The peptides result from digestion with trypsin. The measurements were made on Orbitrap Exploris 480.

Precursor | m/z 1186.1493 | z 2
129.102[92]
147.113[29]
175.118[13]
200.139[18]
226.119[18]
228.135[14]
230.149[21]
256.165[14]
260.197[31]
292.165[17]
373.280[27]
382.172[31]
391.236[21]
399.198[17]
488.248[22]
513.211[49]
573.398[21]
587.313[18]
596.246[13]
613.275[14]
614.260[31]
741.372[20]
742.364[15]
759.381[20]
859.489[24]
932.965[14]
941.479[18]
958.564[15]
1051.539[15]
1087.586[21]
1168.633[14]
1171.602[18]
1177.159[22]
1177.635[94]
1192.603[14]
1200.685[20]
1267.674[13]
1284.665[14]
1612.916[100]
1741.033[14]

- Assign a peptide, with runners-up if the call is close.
  QVGNMTKPTTIIEVNGDTVIIK (0.99)

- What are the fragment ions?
  y15+ at 1612.916 | precursor-NH3++ at 1177.635 | y1-H2O+ at 129.102 | b5-NH3+ at 513.211 | b6-NH3+ at 614.260 | y2+ at 260.197 | b4-NH3+ at 382.172 | y1+ at 147.113 | y3+ at 373.280 | y8+ at 859.489 | int TK at 230.149 | y5+ at 573.398 | b7-H2O+ at 741.372 | y11+ at 1200.685 | b7+ at 759.381 | b18-H2O++ at 941.479 | b11+ at 1171.602 | a2+ at 200.139 | b4+ at 399.198 | y9+ at 958.564 | b7-NH3+ at 742.364 | b6-H2O+ at 613.275 | b2+ at 228.135 | b12-NH3+ at 1267.674